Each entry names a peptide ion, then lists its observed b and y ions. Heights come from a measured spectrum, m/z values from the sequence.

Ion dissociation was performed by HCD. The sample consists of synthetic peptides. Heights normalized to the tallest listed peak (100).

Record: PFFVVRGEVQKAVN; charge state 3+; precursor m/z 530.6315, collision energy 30
m_z: 133.061 | abundance: 41 | annotation: y1
m_z: 232.129 | abundance: 10 | annotation: y2
m_z: 245.128 | abundance: 36 | annotation: b2
m_z: 303.166 | abundance: 4 | annotation: y3
m_z: 392.197 | abundance: 7 | annotation: b3
m_z: 491.265 | abundance: 4 | annotation: b4
m_z: 516.287 | abundance: 4 | annotation: b9²⁺
m_z: 550.315 | abundance: 8 | annotation: y10²⁺
m_z: 580.317 | abundance: 6 | annotation: b10²⁺
m_z: 599.849 | abundance: 20 | annotation: y11²⁺
m_z: 644.364 | abundance: 9 | annotation: b11²⁺
m_z: 673.383 | abundance: 100 | annotation: y12²⁺
m_z: 679.883 | abundance: 13 | annotation: b12²⁺
m_z: 746.917 | abundance: 62 | annotation: y13²⁺

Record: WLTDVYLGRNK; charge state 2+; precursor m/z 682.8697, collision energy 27
m_z: 147.113 | abundance: 4 | annotation: y1
m_z: 261.156 | abundance: 6 | annotation: y2
m_z: 300.171 | abundance: 47 | annotation: b2
m_z: 401.218 | abundance: 14 | annotation: b3
m_z: 417.257 | abundance: 3 | annotation: y3
m_z: 425.251 | abundance: 5 | annotation: y7²⁺
m_z: 474.278 | abundance: 32 | annotation: y4
m_z: 482.764 | abundance: 3 | annotation: y8²⁺
m_z: 516.245 | abundance: 16 | annotation: b4
m_z: 533.288 | abundance: 59 | annotation: y9²⁺
m_z: 587.362 | abundance: 27 | annotation: y5
m_z: 589.830 | abundance: 25 | annotation: y10²⁺
m_z: 609.817 | abundance: 1 | annotation: b10²⁺
m_z: 615.314 | abundance: 12 | annotation: b5
m_z: 750.426 | abundance: 65 | annotation: y6
m_z: 778.377 | abundance: 4 | annotation: b6
m_z: 849.494 | abundance: 29 | annotation: y7
m_z: 891.461 | abundance: 3 | annotation: b7
m_z: 948.483 | abundance: 1 | annotation: b8
m_z: 964.521 | abundance: 28 | annotation: y8
m_z: 1065.569 | abundance: 100 | annotation: y9
m_z: 1104.584 | abundance: 4 | annotation: b9
m_z: 1178.653 | abundance: 11 | annotation: y10
m_z: 1218.627 | abundance: 2 | annotation: b10

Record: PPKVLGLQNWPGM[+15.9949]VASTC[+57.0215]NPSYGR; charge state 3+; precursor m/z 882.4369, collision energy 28
m_z: 175.119 | abundance: 10 | annotation: y1
m_z: 232.140 | abundance: 18 | annotation: y2
m_z: 323.208 | abundance: 13 | annotation: b3
m_z: 395.204 | abundance: 8 | annotation: y3
m_z: 422.276 | abundance: 5 | annotation: b4
m_z: 474.287 | abundance: 5 | annotation: b9²⁺
m_z: 535.360 | abundance: 12 | annotation: b5
m_z: 567.327 | abundance: 9 | annotation: b10²⁺
m_z: 579.289 | abundance: 49 | annotation: y5
m_z: 644.364 | abundance: 5 | annotation: b12²⁺
m_z: 693.331 | abundance: 24 | annotation: y6
m_z: 705.466 | abundance: 13 | annotation: b7
m_z: 717.882 | abundance: 7 | annotation: b13²⁺
m_z: 756.832 | abundance: 39 | annotation: y14²⁺
m_z: 833.524 | abundance: 18 | annotation: b8
m_z: 849.872 | abundance: 9 | annotation: y15²⁺
m_z: 853.362 | abundance: 25 | annotation: y7
m_z: 947.567 | abundance: 35 | annotation: b9
m_z: 954.410 | abundance: 32 | annotation: y8
m_z: 1041.442 | abundance: 88 | annotation: y9
m_z: 1112.479 | abundance: 100 | annotation: y10
m_z: 1133.647 | abundance: 63 | annotation: b10
m_z: 1211.547 | abundance: 38 | annotation: y11
m_z: 1415.604 | abundance: 14 | annotation: y13
m_z: 1512.657 | abundance: 30 | annotation: y14